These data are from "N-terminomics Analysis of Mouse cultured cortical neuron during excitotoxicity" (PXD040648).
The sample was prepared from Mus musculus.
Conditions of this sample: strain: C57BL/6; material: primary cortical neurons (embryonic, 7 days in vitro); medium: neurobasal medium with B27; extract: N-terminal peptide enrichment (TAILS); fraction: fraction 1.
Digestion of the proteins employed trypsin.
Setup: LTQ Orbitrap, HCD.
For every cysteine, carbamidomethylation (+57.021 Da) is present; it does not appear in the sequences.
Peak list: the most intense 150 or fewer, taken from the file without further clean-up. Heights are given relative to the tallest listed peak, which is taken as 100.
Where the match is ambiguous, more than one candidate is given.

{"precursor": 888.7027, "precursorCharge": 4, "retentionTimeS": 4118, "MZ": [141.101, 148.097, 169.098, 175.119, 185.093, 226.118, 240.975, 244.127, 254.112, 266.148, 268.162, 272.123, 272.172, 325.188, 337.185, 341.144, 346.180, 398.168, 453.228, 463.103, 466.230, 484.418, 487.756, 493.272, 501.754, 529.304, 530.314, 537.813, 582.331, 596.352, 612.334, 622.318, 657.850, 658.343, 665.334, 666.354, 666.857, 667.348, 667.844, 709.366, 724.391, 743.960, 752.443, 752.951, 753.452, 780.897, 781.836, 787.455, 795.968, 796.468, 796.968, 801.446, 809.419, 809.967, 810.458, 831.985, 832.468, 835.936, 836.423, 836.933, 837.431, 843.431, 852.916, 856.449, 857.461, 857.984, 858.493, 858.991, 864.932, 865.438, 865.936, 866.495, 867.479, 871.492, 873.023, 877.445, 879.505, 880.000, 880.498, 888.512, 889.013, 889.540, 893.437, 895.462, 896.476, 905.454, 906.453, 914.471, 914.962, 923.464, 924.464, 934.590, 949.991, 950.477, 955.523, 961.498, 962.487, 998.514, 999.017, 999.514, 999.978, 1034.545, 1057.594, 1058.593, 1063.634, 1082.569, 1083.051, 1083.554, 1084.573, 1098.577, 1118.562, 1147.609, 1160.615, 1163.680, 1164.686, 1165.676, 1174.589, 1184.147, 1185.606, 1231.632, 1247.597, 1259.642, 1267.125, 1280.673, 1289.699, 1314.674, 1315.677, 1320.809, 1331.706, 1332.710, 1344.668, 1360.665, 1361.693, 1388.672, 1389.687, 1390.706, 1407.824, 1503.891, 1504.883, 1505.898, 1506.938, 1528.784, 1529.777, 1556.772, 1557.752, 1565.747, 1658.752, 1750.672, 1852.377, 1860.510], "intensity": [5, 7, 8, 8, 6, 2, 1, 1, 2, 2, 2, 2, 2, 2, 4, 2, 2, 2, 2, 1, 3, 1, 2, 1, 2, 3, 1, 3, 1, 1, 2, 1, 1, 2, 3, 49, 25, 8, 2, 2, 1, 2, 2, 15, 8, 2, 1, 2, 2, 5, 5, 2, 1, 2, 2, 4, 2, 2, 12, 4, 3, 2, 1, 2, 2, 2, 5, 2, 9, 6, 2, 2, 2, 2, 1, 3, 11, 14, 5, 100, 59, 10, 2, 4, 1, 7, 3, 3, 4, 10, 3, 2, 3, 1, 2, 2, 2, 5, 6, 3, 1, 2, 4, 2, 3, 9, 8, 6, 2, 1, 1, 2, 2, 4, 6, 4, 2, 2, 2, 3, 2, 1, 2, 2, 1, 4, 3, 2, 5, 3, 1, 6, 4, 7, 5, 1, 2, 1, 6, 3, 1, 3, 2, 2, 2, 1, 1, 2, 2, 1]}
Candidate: (+42.01)-ATPARAPESPPAAEPAPAVGPAGDPCPPRQPQPVR
Certainty: high
Calculated mass: 3550.7739 Da | Precursor error: +2.2 ppm | Cleavages seen: 12 of 34 | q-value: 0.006 | Organism: Mus musculus | Observed mass: 3550.782 Da
Interpreted peaks: 666.354 -> y11^2 | 666.857 -> y11^2 isotope | 836.423 -> b8 | 923.464 -> b9 | 864.932 -> y16^2 | 1082.569 -> y21^2 | 175.119 -> y1 | 905.454 -> b9-18 | 1388.672 -> b14 | 865.438 -> y16^2 isotope | 999.017 -> y19^2 isotope | 998.514 -> y19^2 | 1331.706 -> y11 | 1389.687 -> b14 isotope | 1314.674 -> y11-17 | 1057.594 -> y9-17 | 337.185 -> internal-PPAA | 895.462 -> a9 | 837.431 -> b8 isotope | 1528.784 -> a16 | 924.464 -> b9 isotope | 529.304 -> y9-17^2 | 466.230 -> internal-PPAAE | 1332.710 -> y11 isotope | 914.471 -> y17^2 | 1315.677 -> y11-17 isotope | 906.453 -> b9-18 isotope | 999.514 -> y19^2 2nd isotope | 949.991 -> y18^2 | 537.813 -> y9^2 | 254.112 -> internal-AAE-18 | 1529.777 -> a16 isotope | 1557.752 -> y14-17 | 1058.593 -> y9-17 isotope | 272.123 -> internal-AAE | 865.936 -> y16^2 2nd isotope | 501.754 -> b10-18^2 | 266.148 -> internal-PPA | 325.188 -> internal-QPV | 453.228 -> b9-18^2 | 226.118 -> internal-GPA | 1556.772 -> b16 | 341.144 -> internal-PAGD | 657.850 -> y11-17^2 | 596.352 -> y5 | 1259.642 -> b13